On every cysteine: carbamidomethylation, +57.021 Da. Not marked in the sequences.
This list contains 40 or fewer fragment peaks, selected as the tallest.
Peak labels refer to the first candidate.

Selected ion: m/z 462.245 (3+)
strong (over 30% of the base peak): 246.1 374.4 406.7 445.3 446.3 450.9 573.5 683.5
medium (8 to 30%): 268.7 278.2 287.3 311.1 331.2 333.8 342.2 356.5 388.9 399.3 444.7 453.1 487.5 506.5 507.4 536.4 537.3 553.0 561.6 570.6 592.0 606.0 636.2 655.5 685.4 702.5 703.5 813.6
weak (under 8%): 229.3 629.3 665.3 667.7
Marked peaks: y4 = 445.3 | y5 = 573.5 | b7++ = 406.7 | y3 = 374.4 | y4 isotope = 446.3 | b6 = 683.5 | y2 = 246.1 | b10++ = 570.6 | b9++ = 506.5 | b5-H2O = 536.4 | b10-H2O++ = 561.6 | b11++ = 606.0 | y6 = 702.5 | b6++ = 342.2 | y5++ = 287.3 | b6-H2O = 665.3 | y2-NH3 = 229.3
Sequence: [Delta:H(2)C(2)]-LKQSAEEQAQAR
Match probability: 0.55
Could also be: none of these (0.45)
Precursor neutral mass: 1383.713 Da

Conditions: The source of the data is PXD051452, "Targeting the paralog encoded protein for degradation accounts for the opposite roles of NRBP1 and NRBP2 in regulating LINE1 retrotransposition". The sample was sourced from Homo sapiens. Recorded for this sample: strain: MCF-7; material: cells; extract: immunoprecipitate, in-gel trypsin digest. Proteins were proteolysed with trypsin. Expect fragment mass errors of up to 0.5 m/z.